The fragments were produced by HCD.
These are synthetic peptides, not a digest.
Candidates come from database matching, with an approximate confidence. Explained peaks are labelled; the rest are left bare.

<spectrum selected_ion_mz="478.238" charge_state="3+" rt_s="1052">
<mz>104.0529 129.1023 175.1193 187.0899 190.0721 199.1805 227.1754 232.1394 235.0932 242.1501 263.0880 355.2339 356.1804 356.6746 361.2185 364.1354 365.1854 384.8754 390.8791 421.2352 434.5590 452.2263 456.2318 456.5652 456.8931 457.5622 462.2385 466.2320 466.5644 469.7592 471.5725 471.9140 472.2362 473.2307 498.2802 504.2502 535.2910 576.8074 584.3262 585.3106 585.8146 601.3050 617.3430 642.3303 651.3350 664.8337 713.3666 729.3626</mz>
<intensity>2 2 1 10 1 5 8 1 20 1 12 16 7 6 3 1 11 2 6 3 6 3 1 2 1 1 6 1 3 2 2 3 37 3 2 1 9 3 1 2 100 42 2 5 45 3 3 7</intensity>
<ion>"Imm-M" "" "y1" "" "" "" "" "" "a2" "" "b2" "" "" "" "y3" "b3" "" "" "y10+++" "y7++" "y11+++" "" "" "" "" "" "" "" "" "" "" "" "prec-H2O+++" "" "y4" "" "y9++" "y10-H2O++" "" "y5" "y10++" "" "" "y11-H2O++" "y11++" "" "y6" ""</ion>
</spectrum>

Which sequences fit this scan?
#1 MMTDLKQSHSVR, near certain, 99%